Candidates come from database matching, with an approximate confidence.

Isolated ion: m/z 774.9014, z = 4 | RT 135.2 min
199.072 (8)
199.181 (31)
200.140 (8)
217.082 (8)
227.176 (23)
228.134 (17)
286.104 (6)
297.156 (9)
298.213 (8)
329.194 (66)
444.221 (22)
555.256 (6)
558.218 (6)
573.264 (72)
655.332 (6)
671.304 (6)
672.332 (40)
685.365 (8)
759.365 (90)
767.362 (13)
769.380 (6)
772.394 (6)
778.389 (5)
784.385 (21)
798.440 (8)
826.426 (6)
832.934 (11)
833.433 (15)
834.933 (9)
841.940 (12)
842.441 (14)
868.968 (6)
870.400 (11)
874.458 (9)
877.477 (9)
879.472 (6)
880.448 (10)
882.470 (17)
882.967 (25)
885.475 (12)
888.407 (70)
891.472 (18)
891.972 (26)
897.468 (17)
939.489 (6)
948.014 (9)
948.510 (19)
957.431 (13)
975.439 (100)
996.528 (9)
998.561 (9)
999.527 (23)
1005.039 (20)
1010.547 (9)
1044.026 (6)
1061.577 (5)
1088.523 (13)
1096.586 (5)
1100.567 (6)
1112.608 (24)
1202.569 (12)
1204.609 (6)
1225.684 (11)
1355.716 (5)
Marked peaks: 199.07 = internal-SE-H2O, 199.18 = a2, 200.14 = internal-NI-CO, 217.08 = internal-SE, 227.18 = b2, 228.13 = internal-NI, 298.21 = b3, 329.19 = y3, 444.22 = y4, 555.26 = y5-H2O, 573.26 = y5, 672.33 = y6, 759.37 = y7, 767.36 = b7-NH3, 784.39 = b7, 832.93 = b15-H2O^2, 833.43 = b15-NH3^2, 841.94 = b15^2, 842.44 = b15^2 M+1, 870.40 = y8-H2O, 880.45 = b8-NH3, 882.47 = b16-H2O^2, 882.97 = b16-NH3^2, 888.41 = y8, 891.47 = b16^2, 891.97 = b16^2 M+1, 897.47 = b8, 948.01 = b17^2, 948.51 = b17^2 M+1, 957.43 = y9-H2O, 975.44 = y9, 996.53 = b18-NH3^2, 1005.04 = b18^2, 1010.55 = b9, 1044.03 = y19^2, 1061.58 = b19^2, 1088.52 = y10, 1096.59 = b20-NH3^2, 1100.57 = y20^2, 1202.57 = y11
Candidate: LLAENNEIISNIRDSVINLSESVEDGPR
Confidence: 99%
Modified residues: none; Elemental formula: C130H218N38O49; Error: +1.0 ppm; Protein's organism: Mus musculus; Observed mass: 3095.576 Da; Stretches of unproven order: E4-E7, S10-S15, G26-R28

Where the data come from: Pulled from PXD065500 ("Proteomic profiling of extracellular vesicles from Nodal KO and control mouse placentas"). Sample origin: Mus musculus. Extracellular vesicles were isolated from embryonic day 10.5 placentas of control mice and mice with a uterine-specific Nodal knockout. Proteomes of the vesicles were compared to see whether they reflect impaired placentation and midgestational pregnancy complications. Experimental condition: material: placental extracellular vesicles; time: embryonic day 10.5; extract: size exclusion chromatography EVs, gel band. The proteins underwent trypsin digestion. Analysis was carried out on Orbitrap Fusion.